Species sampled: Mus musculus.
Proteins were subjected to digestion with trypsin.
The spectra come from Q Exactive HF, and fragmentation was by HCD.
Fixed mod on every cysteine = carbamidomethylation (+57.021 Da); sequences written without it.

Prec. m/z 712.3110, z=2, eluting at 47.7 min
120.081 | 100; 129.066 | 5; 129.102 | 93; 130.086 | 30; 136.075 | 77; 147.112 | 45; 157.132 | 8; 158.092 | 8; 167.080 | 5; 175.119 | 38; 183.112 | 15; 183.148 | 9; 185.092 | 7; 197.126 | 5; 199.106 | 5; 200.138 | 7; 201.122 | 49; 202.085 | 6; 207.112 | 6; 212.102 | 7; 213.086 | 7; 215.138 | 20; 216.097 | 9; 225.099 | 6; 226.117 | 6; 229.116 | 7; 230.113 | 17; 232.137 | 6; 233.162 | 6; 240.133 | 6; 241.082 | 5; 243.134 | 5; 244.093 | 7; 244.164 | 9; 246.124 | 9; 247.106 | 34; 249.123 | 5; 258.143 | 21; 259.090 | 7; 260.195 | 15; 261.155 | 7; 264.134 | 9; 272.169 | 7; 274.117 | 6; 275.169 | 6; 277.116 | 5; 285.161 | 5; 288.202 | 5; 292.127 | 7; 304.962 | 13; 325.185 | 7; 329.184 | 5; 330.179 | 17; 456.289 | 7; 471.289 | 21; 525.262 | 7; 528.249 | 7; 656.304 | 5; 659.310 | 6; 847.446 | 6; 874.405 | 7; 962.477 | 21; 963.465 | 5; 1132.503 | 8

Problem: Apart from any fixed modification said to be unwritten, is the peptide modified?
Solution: No reportable modification.

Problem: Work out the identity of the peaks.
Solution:
ion	m/z
y1+	147.112
y2+	275.169
y4+	525.262
y5+	656.304
y7+	874.405
y9+	1132.503
b2+	292.127
y1-H2O+	129.102
y1-NH3+	130.086
y2-NH3+	258.143
b2-H2O+	274.117
a2+	264.134
imm(F)	120.081
imm(Y)	136.075

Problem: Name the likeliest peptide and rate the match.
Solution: QYEEFAMSYQK 0.99

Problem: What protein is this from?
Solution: Regulator of nonsense transcripts 2 (Upf2, A2AT37), residues 397 to 407.

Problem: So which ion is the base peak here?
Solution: The peak at m/z 120.081 comes from imm(F), that is, the immonium ion of phenylalanine.